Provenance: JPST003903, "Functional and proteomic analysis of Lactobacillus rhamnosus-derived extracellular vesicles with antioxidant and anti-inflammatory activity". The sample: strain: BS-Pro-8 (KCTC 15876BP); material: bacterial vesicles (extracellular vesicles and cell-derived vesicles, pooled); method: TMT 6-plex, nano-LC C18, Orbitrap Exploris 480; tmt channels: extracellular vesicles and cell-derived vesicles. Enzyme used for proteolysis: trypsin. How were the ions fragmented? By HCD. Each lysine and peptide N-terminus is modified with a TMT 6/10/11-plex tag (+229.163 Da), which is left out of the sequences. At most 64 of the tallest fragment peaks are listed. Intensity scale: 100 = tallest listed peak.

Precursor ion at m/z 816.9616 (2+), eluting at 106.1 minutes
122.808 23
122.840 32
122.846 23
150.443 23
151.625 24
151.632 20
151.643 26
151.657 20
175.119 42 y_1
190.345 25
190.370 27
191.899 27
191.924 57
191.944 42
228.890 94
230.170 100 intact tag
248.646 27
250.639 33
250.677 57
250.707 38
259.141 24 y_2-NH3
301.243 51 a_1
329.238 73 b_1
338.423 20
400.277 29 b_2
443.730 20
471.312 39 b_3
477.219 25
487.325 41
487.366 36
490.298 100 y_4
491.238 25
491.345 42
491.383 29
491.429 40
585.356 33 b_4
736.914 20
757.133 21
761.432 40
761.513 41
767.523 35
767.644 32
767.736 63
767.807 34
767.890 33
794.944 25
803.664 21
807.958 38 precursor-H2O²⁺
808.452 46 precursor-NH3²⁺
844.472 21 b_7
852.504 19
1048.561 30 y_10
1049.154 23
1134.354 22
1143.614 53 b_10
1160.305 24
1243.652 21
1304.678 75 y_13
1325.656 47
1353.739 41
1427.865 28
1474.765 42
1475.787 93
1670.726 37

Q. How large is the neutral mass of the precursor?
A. 1631.909 Da, which is the difference m/z − 1.00728 multiplied by 2.

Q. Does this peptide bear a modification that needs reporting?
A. No, there is none to report.

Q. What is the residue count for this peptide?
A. It contains 14 residues.

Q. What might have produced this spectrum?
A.
1. VAANATSLADTLTR [99%]

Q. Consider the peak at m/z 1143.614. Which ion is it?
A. Peak m/z 1143.614 -> b_10: the first 10 residues (VAANATSLAD), charge 1+.

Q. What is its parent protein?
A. Phage infection protein (BWR10_10035, A0AAX0K0R6), residues 409 to 422; number of other genes with the same peptide: 4.